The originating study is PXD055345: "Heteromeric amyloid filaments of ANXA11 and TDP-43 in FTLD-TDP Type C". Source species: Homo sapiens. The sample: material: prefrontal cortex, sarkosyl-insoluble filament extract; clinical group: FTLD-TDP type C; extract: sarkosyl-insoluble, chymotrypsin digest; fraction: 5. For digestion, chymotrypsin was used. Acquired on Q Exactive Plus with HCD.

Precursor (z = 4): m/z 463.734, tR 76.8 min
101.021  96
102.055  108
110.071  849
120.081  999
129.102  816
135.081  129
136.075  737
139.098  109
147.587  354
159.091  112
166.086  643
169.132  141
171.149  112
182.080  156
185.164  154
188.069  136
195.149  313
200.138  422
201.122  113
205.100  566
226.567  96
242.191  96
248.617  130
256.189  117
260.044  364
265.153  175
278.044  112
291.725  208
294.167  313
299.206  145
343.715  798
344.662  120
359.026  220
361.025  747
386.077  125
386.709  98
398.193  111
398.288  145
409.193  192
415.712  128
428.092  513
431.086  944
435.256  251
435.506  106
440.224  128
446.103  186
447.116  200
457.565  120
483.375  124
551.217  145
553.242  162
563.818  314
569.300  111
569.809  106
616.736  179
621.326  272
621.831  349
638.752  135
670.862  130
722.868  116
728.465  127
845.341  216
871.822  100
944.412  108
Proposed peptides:
- RHDSGYEVHHQKLVF	0.99
PTMs: none | Monoisotopic mass: 1850.9176 Da | Protein match: Amyloid-beta precursor protein (APP, P05067) | Position in protein: 676-690 | Organism: Homo sapiens | Order not fixed by the main ion series: R1-H2, Y6-E7, H9-L13
Fragment assignments: 102.055 Imm-E; 110.071 Imm-H; 120.081 Imm-F; 136.075 Imm-Y; 147.587 b2 2+; 166.086 y1; 205.100 b3 2+; 248.617 b4 2+; 265.153 y2; 294.167 b2; 409.193 b3; 553.242 b5; 845.341 b7; 944.412 b8